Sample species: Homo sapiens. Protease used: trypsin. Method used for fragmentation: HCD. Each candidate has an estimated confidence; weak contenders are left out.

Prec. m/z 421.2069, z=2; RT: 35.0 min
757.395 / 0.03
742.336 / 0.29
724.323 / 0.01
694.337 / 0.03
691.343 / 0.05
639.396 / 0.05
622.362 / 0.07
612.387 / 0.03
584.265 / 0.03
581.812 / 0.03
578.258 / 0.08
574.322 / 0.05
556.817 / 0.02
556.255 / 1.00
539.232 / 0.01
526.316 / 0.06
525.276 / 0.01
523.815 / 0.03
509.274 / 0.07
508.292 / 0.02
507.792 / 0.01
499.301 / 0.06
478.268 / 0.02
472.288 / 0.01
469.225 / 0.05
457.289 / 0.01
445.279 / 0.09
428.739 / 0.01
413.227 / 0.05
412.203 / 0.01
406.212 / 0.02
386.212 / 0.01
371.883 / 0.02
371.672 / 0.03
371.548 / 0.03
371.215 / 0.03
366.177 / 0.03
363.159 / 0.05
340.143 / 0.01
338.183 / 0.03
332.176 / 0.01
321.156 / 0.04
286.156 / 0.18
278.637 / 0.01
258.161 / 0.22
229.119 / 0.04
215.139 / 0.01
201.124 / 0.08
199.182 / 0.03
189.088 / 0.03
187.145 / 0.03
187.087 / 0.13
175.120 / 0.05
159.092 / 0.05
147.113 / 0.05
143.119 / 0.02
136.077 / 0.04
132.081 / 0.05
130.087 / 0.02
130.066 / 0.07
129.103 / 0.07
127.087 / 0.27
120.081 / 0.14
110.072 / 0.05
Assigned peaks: 175.120: y1, 338.183: y2, 469.225: y3, 556.255: y4, 742.336: y5, 371.672: y5(2+), 286.156: b2, 321.156: y2-NH3, 539.232: y4-NH3, 724.323: y5-H2O, 363.159: y5-NH3(2+), 258.161: a2, 412.203: precursor-H2O(2+), 136.077: Imm-Y, 159.092: Imm-W
Candidate peptides: {"VWSMYR": "98%"}
PTMs: none; Molecular formula: C39H56N10O9S; Mass error: +4.8 ppm; Matched intensity: 49%; Cleavages seen: 5 of 5; Taxon: Homo sapiens